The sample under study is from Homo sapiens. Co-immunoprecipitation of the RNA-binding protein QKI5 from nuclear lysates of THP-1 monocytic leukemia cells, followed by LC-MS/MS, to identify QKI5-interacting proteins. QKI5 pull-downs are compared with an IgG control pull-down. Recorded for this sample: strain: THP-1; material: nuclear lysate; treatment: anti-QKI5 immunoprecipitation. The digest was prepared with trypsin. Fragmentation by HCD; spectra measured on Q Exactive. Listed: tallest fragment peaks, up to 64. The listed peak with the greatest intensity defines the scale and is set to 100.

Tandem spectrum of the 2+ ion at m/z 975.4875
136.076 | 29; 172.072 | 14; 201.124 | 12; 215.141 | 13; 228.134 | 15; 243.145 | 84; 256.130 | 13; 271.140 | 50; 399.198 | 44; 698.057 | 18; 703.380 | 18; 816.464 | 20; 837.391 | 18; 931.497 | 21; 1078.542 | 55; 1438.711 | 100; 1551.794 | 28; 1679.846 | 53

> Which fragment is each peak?
y6 703.380; y7 +I 816.464; y8 +D 931.497; y9 +F 1078.542; y12 +C[Carbamidomethyl]SI 1438.711; y13 +I 1551.794; y14 +Q 1679.846; b1 +[Carbamidomethyl]-N 172.072; b2 +V 271.140; b3 +Q 399.198; a2 243.145; int SI 201.124; int VQ 228.134

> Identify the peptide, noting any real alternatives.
{"[Carbamidomethyl]-NVQIC[Carbamidomethyl]SIFDIATELNR": "90%"}

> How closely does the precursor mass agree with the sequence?
The m/z should be 975.4911 in theory, so the error is -3.7 ppm.

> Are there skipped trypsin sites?
No missed cleavages.

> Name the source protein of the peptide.
Lipoamide acyltransferase component of branched-chain alpha-keto acid dehydrogenase complex, mitochondrial (DBT, P11182), residues 361 to 376.

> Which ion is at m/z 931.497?
Identity of m/z 931.497: y8 - the last 8 residues (DIATELNR), charge 1+.